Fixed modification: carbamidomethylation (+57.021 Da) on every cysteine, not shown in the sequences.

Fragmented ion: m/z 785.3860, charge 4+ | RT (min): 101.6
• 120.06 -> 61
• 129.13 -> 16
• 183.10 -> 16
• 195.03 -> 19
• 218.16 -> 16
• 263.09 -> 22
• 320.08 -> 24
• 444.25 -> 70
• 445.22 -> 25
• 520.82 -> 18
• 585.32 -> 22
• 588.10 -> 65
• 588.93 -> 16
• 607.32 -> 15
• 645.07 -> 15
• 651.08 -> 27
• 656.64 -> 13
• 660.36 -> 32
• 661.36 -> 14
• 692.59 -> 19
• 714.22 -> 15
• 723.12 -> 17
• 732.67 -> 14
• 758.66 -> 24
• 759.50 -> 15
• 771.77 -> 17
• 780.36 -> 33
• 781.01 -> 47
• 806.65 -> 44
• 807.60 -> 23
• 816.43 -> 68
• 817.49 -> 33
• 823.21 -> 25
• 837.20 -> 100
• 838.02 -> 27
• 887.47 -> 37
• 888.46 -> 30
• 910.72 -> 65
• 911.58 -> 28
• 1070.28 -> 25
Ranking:
* GHYNIPLVHVDAQDLFM(ox)DGLAGVTDPEAK | 0.99
Mods: oxidation on M17; Formula: C139H212N36O45S; Explained intensity: 56%; Bonds covered: 13 of 28; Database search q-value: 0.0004; From protein: GMP synthase [glutamine-hydrolyzing] (guaA, A0A7Y7US27); Residues: 271-299; Order not fixed by the main ion series: G1-H2, Y3-I5, P6-Q13, D18-G19, G22-V23, T24-D25, P26-E27, A28-K29
Explained peaks: 120.06 (imm. F), 129.13 (y1-H2O), 195.03 (b2), 218.16 (y2), 444.25 (y4), 445.22 (y4 isotope), 585.32 (b5), 607.32 (b16+++), 656.64 (b17+++), 660.36 (y6), 661.36 (y6 isotope), 723.12 (b13++), 780.36 (b14++), 816.43 (y8), 817.49 (y8 isotope), 837.20 (b15++), 887.47 (y9), 910.72 (b16++), 1070.28 (b19++)

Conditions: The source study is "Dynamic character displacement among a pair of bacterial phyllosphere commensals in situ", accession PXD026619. Organisms in this study: Rhizobium sp. Leaf68 and Sphingomonas sp. Leaf257. Enzyme: trypsin. Fragment spectra were generated by HCD and measured on Orbitrap Fusion. Fragments were measured at unit resolution, so match them within 0.5 m/z.